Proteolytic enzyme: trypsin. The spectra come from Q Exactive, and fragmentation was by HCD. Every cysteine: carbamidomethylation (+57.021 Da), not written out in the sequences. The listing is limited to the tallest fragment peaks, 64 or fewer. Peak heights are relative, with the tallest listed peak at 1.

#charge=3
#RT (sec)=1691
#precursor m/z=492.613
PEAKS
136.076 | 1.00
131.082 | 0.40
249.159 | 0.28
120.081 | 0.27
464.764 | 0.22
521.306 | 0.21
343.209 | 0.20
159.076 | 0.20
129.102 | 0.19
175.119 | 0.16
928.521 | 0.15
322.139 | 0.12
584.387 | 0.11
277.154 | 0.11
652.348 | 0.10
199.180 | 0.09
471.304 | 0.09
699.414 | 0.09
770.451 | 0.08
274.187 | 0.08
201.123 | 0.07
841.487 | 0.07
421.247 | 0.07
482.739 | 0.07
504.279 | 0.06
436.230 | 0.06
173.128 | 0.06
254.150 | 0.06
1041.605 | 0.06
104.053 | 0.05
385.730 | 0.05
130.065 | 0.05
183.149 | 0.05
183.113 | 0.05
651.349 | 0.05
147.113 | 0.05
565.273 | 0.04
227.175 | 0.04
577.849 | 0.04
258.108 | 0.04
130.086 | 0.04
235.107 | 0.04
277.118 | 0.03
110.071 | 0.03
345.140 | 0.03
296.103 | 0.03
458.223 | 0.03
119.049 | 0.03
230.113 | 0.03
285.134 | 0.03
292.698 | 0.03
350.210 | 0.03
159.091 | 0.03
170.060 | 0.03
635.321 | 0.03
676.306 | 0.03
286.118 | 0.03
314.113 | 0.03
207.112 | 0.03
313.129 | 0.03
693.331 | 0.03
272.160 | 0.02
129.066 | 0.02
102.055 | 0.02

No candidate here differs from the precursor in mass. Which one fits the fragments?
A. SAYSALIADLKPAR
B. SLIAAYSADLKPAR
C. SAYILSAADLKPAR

Option: C; peptide: SAYILSAADLKPAR. Count the b and y ions that match: 13 for A, 11 for B and 18 for C.

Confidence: 0.99
Annotation: a2 = 131.082; imm Y = 136.076; b2 = 159.076; int. LS-CO = 173.128; y1 = 175.119; int. LS-H2O = 183.113; int. IL-CO = 199.180; int. LS = 201.123; int. AY-CO = 207.112; int. IL = 227.175; int. SAA = 230.113; int. AY = 235.107; int. YI-CO = 249.159; int. LSA-H2O = 254.150; int. AAD = 258.108; int. LSA = 272.160; int. YI = 277.154; y5^2+ = 292.698; b3 = 322.139; y3 = 343.209; int. SAAD = 345.140; y6^2+ = 350.210; y7^2+ = 385.730; y8^2+ = 421.247; y9^2+ = 464.764; y4 = 471.304; y10^2+ = 521.306; y11^2+ = 577.849; y5 = 584.387; y6 = 699.414; y7 = 770.451; y8 = 841.487; y9 = 928.521; y10 = 1041.605
Likely interfering peptide: KLDFM(ox)MQEFNR (3+), giving y3 = 436.230; b4 = 504.279; y4 = 565.273; y5 = 693.331